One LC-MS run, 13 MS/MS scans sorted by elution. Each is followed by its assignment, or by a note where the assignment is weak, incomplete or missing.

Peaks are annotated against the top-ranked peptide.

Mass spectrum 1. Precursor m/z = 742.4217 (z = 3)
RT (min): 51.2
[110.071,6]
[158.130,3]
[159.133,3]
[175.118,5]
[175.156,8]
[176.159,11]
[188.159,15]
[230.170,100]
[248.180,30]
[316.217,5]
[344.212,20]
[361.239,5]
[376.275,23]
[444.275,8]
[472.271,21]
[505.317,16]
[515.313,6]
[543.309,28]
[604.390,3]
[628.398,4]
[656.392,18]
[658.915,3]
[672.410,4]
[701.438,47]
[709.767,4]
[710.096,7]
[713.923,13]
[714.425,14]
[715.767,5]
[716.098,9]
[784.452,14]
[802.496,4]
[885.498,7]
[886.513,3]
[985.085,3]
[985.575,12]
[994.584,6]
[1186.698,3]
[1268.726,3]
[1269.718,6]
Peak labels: cleaved tag = 230.170 | y4 = 701.438 | b3 = 543.309 | y1 = 376.275 | b2 = 472.271 | b1 = 344.212 | b4 = 656.392 | y2 = 505.317 | b5 = 784.452 | b9-98^2+i = 714.425 | b9-98^2 = 713.923 | a2 = 444.275 | precursor-98^3+i = 710.096 | b6 = 885.498 | a3 = 515.313 | a1 = 316.217 | a4 = 628.398 | precursor-98^3 = 709.767 | y3 = 604.390
Best hit: [TMT6plex]-NQALQTT[Phospho]K[TMT6plex]TPVEK[TMT6plex]
Match confidence: moderate, 70%
Also possible: [TMT6plex]-NQALQTTK[TMT6plex]T[Phospho]PVEK[TMT6plex] (very low, 25%)
Localization is not certain.
Source protein: C2 domain-containing protein 5 (C2CD5, Q86YS7) | Organism: Homo sapiens

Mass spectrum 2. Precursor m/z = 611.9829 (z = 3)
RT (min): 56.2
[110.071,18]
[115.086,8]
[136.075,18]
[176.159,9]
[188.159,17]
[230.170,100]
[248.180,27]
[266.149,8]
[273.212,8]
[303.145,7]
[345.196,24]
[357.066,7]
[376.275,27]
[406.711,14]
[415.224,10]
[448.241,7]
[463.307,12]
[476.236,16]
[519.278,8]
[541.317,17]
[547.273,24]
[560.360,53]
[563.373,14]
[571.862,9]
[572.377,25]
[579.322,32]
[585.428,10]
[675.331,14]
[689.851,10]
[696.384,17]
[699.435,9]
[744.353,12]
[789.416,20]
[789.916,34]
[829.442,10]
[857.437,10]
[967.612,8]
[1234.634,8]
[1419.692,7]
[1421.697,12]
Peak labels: cleaved tag = 230.170 | y3 = 560.360 | precursor-98^3 = 579.322 | y1 = 376.275 | b1 = 345.196 | b3 = 547.273 | immonium Y = 136.075 | y10-98^2 = 696.384 | b2 = 476.236 | b4 = 675.331 | y2 = 463.307 | b5-98 = 744.353 | b6-98 = 857.437 | y4-17 = 699.435 | a3 = 519.278 | a2 = 448.241
Best hit: [TMT6plex]-DMAQS[Phospho]IYRPSK[TMT6plex]
Match confidence: high, 95%
Also possible: n/a
Mods: a TMT 6/10/11-plex tag on the N-terminus, phosphorylation on S5 and a TMT 6/10/11-plex tag on K11 | Cleavages seen: 7 of 10 | Source protein: SNW domain-containing protein 1 (SNW1, Q13573) | Organism: Homo sapiens

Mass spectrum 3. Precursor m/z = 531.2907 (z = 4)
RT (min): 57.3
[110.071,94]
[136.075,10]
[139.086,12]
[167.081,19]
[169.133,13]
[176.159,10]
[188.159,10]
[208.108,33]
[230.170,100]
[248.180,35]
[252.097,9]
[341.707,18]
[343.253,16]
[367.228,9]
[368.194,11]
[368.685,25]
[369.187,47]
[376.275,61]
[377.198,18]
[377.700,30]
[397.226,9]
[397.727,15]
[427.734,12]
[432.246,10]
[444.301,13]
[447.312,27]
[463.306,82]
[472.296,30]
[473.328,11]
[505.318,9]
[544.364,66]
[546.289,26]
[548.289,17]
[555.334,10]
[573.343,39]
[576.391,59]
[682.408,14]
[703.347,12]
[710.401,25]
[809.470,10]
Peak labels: cleaved tag = 230.170 | immonium H = 110.071 | y3 = 544.364 | y1 = 376.275 | b3 = 573.343 | b2 = 472.296 | y2 = 447.312 | b4 = 710.401 | b1 = 343.253 | a4 = 682.408 | a2 = 444.301 | b5 = 809.470 | b3-18 = 555.334
Best hit: [TMT6plex]-LETHVPS[Phospho]PGLTHPAK[TMT6plex]
Match confidence: moderate, 75%
Also possible: [TMT6plex]-LETHVPSPGLT[Phospho]HPAK[TMT6plex] (very low, 20%)
Localization is not certain.
Source protein: Beta/gamma crystallin domain-containing protein 2 (CRYBG2, Q8N1P7) | Organism: Homo sapiens

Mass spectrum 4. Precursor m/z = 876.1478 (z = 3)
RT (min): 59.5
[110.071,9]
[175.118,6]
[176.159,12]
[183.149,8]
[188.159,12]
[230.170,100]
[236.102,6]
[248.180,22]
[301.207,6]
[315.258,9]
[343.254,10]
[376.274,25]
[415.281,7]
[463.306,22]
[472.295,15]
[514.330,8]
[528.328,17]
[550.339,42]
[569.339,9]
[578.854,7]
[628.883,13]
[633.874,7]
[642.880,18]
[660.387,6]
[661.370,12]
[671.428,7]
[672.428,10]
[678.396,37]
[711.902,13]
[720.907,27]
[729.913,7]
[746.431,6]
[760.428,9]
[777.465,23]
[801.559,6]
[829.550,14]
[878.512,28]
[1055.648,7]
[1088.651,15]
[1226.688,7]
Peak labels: cleaved tag = 230.170 | y3 = 550.339 | y4 = 678.396 | y6 = 878.512 | b9-98^2 = 720.907 | y1 = 376.274 | y5 = 777.465 | y2 = 463.306 | b7^2 = 642.880 | b5^2 = 528.328 | y8 = 1088.651 | b2 = 472.295 | b3 = 829.550 | y4-17 = 661.370 | b1 = 343.254 | a1 = 315.258 | b7-18^2 = 633.874 | b6^2 = 578.854 | b3^2 = 415.281 | b5 = 1055.648 | y4-18 = 660.387 | a3 = 801.559
Best hit: [TMT6plex]-LEK[TMT6plex]PETQSS[Phospho]PITVQSSK[TMT6plex]
Match confidence: high, 85%
Also possible: [TMT6plex]-LEK[TMT6plex]PETQS[Phospho]SPITVQSSK[TMT6plex] (very low, 10%)
Localization is not certain.
Mods: a TMT 6/10/11-plex tag on the N-terminus, a TMT 6/10/11-plex tag on K3, phosphorylation on S9 and a TMT 6/10/11-plex tag on K17 | Cleavages seen: 13 of 16 | Source protein: Integrator complex subunit 12 (INTS12, Q96CB8) | Organism: Homo sapiens

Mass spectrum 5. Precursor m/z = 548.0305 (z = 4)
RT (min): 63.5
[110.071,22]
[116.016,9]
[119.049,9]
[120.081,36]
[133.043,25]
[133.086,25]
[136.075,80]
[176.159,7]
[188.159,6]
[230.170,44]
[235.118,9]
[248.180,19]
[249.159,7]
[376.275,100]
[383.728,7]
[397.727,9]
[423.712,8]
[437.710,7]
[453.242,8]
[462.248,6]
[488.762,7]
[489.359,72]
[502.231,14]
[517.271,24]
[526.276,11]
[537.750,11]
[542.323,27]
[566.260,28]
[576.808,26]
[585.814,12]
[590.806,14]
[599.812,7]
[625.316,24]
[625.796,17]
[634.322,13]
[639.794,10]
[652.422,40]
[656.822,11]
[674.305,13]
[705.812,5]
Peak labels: y1 = 376.275 | immonium Y = 136.075 | y2 = 489.359 | cleaved tag = 230.170 | y3 = 652.422 | immonium F = 120.081 | b8^2 = 566.260 | b3-98 = 542.323 | immonium C(cam) = 133.043 | y11^3 = 517.271 | immonium H = 110.071 | b6^2 = 502.231 | b9-98^2 = 590.806 | b7^2 = 537.750 | b9^2 = 639.794 | int. PH = 235.118 | b6-98^2 = 453.242 | b5^2 = 437.710 | b7-98^2 = 488.762
Best hit: [TMT6plex]-SRS[Phospho]PHEAGFC[Carbamidomethyl]VYLK[TMT6plex]
Match confidence: moderate, 70%
Also possible: [TMT6plex]-S[Phospho]RSPHEAGFC[Carbamidomethyl]VYLK[TMT6plex] (very low, 25%)
Localization is not certain.
Source protein: RNA-binding protein 12 (RBM12, Q9NTZ6) | Organism: Homo sapiens

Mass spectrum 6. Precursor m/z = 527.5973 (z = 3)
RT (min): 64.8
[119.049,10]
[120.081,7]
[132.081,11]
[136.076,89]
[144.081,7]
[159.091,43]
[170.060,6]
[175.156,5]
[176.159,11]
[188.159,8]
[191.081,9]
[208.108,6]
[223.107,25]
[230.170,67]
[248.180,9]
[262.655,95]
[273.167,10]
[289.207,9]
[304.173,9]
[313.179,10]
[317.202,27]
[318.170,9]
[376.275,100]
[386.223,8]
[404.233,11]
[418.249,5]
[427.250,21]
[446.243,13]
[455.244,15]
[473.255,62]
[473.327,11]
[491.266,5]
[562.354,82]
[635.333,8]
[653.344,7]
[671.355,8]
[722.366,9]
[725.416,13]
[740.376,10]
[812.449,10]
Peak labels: y1 = 376.275 | immonium Y = 136.076 | y2 = 562.354 | cleaved tag = 230.170 | b3-98 = 473.255 | immonium W = 159.091 | b1 = 317.202 | y3 = 725.416 | b2 = 404.233 | y2-17^2 = 273.167 | y4 = 812.449 | a1 = 289.207 | b5-98 = 671.355 | b2-18 = 386.223
Best hit: [TMT6plex]-SSS[Phospho]PTSYWK[TMT6plex]
Match confidence: low, 60%
Also possible: [TMT6plex]-SSSPT[Phospho]SYWK[TMT6plex] (very low, 30%)
Localization is not certain.
Source protein: Unconventional myosin-XVIIIa (MYO18A, Q92614) | Organism: Homo sapiens

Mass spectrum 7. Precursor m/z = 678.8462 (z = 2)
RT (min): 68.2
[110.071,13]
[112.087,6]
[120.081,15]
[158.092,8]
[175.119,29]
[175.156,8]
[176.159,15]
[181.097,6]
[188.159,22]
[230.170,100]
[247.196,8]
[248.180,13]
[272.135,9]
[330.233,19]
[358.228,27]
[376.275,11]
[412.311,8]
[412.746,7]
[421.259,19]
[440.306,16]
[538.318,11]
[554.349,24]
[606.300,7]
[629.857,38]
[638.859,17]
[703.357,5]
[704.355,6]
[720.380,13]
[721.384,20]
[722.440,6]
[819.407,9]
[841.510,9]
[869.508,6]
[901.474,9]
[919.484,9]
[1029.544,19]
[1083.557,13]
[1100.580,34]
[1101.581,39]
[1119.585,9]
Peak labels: cleaved tag = 230.170 | precursor-98^2 = 629.857 | y1 = 175.119 | b3 = 554.349 | b2 = 440.306 | immonium F = 120.081 | y7-98 = 819.407 | y2-17 = 272.135 | y1-17 = 158.092 | a2 = 412.311 | y5-98 = 606.300 | immonium R-17 = 112.087 | b6-98 = 869.508 | b5-98 = 722.440
Best hit: [TMT6plex]-PLNVS[Phospho]FTNR
Match confidence: high, 90%
Also possible: [TMT6plex]-PLNVSFT[Phospho]NR (very low, 5%)
Localization is not certain.
Mods: a TMT 6/10/11-plex tag on the N-terminus and phosphorylation on S5 | Cleavages seen: 3 of 8 | Source protein: Myc proto-oncogene protein (MYC, P01106) | Organism: Homo sapiens

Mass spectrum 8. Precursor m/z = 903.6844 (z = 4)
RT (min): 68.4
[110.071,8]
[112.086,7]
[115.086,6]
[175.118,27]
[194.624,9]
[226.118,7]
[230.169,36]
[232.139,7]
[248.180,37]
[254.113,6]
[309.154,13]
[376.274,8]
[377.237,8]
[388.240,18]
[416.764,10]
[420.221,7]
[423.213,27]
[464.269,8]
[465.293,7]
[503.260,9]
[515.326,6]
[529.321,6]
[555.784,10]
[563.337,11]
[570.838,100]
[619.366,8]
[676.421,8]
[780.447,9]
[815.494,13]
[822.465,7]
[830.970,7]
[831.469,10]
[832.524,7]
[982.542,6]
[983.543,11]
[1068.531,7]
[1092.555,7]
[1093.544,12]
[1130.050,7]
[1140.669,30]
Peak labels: b8-98^2 = 570.838 | cleaved tag = 230.169 | b8-98 = 1140.669 | y8^2 = 423.213 | y1 = 175.118 | y3 = 388.240 | b5-17 = 815.494 | b3 = 563.337 | b13-98^2+i = 831.469 | b5^2 = 416.764 | y11-98^2 = 555.784 | y3^2 = 194.624 | b12-98^2 = 780.447 | b1 = 377.237 | b9-98^2 = 619.366 | b2 = 464.269 | b4 = 676.421 | int. PQ = 226.118 | int. PPPQ = 420.221 | b13-98^2 = 830.970 | immonium R-17 = 112.086 | b5 = 832.524 | b6^2 = 465.293 | b7^2 = 529.321
Best hit: [TMT6plex]-FSVIRPQT[Phospho]PPPQTPSSC[Carbamidomethyl]LTPVS[Phospho]PGTSDGRR
Match confidence: moderate, 80%
Also possible: [TMT6plex]-FSVIRPQT[Phospho]PPPQTPSSC[Carbamidomethyl]LT[Phospho]PVSPGTSDGRR (very low, 5%)
Localization is not certain.
Source protein: Structure-specific endonuclease subunit SLX4 (SLX4, Q8IY92) | Organism: Homo sapiens

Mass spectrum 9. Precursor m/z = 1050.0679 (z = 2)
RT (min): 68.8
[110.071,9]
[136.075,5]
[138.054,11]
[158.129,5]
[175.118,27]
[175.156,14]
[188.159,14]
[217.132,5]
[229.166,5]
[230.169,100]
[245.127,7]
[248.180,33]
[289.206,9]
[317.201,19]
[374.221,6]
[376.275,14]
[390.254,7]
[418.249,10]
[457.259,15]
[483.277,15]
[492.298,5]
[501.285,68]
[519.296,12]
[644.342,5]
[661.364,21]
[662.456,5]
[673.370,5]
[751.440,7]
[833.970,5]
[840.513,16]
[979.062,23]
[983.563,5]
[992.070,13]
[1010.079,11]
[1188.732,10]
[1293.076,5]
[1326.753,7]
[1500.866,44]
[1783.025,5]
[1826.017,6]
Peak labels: cleaved tag = 230.169 | b3-18 = 501.285 | y1 = 175.118 | y5 = 661.364 | b1 = 317.201 | b3 = 519.296 | b2 = 418.249 | y8 = 1188.732 | a1 = 289.206 | a2 = 390.254 | b5 = 673.370 | y5-17 = 644.342
Best hit: [TMT6plex]-STTPGGT[Phospho]GIK[TMT6plex]PFLER
Match confidence: low, 55%
Also possible: [TMT6plex]-STT[Phospho]PGGTGIK[TMT6plex]PFLER (low, 45%)
Localization is not certain.
Source protein: Anillin (ANLN, Q9NQW6) | Organism: Homo sapiens

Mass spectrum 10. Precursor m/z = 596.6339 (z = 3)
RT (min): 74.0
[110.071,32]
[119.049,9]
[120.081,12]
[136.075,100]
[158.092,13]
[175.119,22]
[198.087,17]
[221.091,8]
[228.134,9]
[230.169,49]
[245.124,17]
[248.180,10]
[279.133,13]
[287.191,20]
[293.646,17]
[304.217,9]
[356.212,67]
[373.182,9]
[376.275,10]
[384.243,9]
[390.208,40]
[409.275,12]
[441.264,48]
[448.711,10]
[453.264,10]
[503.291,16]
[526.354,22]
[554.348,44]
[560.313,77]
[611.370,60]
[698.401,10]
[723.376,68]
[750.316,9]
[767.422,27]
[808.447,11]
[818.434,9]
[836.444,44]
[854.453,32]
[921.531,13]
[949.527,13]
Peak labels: immonium Y = 136.075 | y6 = 560.313 | y7 = 723.376 | b5 = 611.370 | cleaved tag = 230.169 | b3 = 441.264 | b4 = 554.348 | y4 = 390.208 | b8-98 = 854.453 | b7-98 = 767.422 | y1 = 175.119 | a4 = 526.354 | y2-17 = 245.124 | y5 = 503.291 | y1-17 = 158.092 | b6 = 698.401 | int. GGL = 228.134 | y4-17 = 373.182 | b2 = 384.243 | int. YG = 221.091
Best hit: [TMT6plex]-PGGLGSS[Phospho]SLYGLGASR
Match confidence: high, 90%
Also possible: n/a
Mods: a TMT 6/10/11-plex tag on the N-terminus and phosphorylation on S7 | Cleavages seen: 10 of 15

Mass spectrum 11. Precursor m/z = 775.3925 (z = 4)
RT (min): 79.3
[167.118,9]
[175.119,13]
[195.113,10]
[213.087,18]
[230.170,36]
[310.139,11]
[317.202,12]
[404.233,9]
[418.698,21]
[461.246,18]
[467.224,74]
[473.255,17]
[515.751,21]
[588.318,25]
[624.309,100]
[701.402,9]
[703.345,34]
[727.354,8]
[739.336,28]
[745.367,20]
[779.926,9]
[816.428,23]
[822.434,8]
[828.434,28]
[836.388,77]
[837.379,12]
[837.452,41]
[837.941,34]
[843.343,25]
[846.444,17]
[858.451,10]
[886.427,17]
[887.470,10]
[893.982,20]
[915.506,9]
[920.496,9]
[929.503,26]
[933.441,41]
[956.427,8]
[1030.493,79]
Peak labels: y6 = 624.309 | y10 = 1030.493 | y8 = 836.388 | y9^2 = 467.224 | y9 = 933.441 | cleaved tag = 230.170 | int. DK[TMT6plex]DD = 703.345 | y7 = 739.336 | b14-98^2 = 929.503 | int. DK[TMT6plex]D = 588.318 | b6 = 843.343 | y8^2 = 418.698 | y10^2 = 515.751 | b6-98 = 745.367 | b13-98^2 = 893.982 | int. PD = 213.087 | y5 = 461.246 | b3-98 = 473.255 | b12^2 = 886.427 | y1 = 175.119 | b1 = 317.202 | int. PPD = 310.139 | int. PP = 195.113 | b7-98 = 858.451 | b11-98^2 = 779.926 | int. LDK[TMT6plex]D = 701.402 | int. PP-28 = 167.118 | b7 = 956.427
Best hit: [TMT6plex]-SS[Phospho]STGNLLDK[TMT6plex]DDLAIPPPDYGAASR
Match confidence: low, 45%
Also possible: [TMT6plex]-SSS[Phospho]TGNLLDK[TMT6plex]DDLAIPPPDYGAASR (low, 40%); [TMT6plex]-SSST[Phospho]GNLLDK[TMT6plex]DDLAIPPPDYGAASR (very low, 10%)
Localization is not certain.
Source protein: BAR/IMD domain-containing adapter protein 2 (BAIAP2, Q9UQB8) | Organism: Homo sapiens

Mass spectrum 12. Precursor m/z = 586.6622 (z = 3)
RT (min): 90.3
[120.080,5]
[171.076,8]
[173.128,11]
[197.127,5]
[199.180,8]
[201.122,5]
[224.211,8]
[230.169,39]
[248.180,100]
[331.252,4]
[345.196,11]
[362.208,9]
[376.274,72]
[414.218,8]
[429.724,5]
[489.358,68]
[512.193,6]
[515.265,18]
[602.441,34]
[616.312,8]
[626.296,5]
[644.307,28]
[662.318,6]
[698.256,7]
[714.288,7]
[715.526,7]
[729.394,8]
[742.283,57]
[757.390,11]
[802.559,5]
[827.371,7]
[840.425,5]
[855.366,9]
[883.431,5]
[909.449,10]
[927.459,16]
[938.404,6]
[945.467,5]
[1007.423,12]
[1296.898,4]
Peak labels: y1 = 376.274 | y2 = 489.358 | b4 = 742.283 | cleaved tag = 230.169 | y3 = 602.441 | b4-98 = 644.307 | b3-98 = 515.265 | b1 = 345.196 | int. SI-28 = 173.128 | b5-98 = 757.390 | b5 = 855.366 | b2-98 = 414.218 | a4 = 714.288 | a5 = 827.371 | y4 = 715.526 | b6-18 = 938.404 | b2 = 512.193 | y5 = 802.559 | int. SI = 201.122 | b7-98 = 945.467
Best hit: [TMT6plex]-DS[Phospho]TEITSILLK[TMT6plex]
Match confidence: high, 95%
Also possible: n/a
Mods: a TMT 6/10/11-plex tag on the N-terminus, phosphorylation on S2 and a TMT 6/10/11-plex tag on K11 | Cleavages seen: 9 of 10 | Source protein: E3 ubiquitin-protein ligase HACE1 (HACE1, Q8IYU2) | Organism: Homo sapiens

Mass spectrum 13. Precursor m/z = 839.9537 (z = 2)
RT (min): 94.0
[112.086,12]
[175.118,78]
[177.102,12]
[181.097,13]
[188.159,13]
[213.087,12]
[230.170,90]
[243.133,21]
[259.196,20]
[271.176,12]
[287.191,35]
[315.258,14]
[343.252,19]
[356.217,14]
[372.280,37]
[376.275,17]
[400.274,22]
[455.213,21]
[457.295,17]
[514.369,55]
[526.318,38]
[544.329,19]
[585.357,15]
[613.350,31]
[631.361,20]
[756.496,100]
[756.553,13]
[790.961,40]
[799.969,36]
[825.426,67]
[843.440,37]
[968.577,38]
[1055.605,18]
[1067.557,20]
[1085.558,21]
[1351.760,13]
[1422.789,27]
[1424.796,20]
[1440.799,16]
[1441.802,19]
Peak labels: y6 = 756.496 | cleaved tag = 230.170 | y1 = 175.118 | b7-98 = 825.426 | y4 = 514.369 | precursor-98^2 = 790.961 | b4-18 = 526.318 | y8 = 968.577 | a2 = 372.280 | b1 = 287.191 | b5-98 = 613.350 | b2 = 400.274 | int. LE = 243.133 | int. PDLE = 455.213 | b9-98 = 1067.557 | a1 = 259.196 | b4 = 544.329 | b3 = 457.295 | int. LEL = 356.217 | y2-17 = 271.176 | int. PD = 213.087 | immonium R-17 = 112.086
Best hit: [TMT6plex]-GLGSS[Phospho]PDLELLLR
Match confidence: low, 60%
Also possible: [TMT6plex]-GLGS[Phospho]SPDLELLLR (low, 40%)
Localization is not certain.
Source protein: Solute carrier family 35 member C2 (SLC35C2, Q9NQQ7) | Organism: Homo sapiens

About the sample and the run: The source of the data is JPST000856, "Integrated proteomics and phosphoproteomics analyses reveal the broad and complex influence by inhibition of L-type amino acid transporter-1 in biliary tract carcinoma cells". Biological source: Homo sapiens. Cells treated with JPH203 for 1 day; proteins digested, TMT-labelled, phosphopeptides enriched by immobilized metal affinity chromatography (IMAC) or whole proteome analysed; fractionated; LC-MS/MS on Q Exactive with MS2-based TMT quantitation. Conditions of this sample: strain: KKU-213; material: biliary tract cancer cells; extract: IMAC phosphopeptide enrichment. The proteins underwent trypsin digestion. Data were collected on Q Exactive.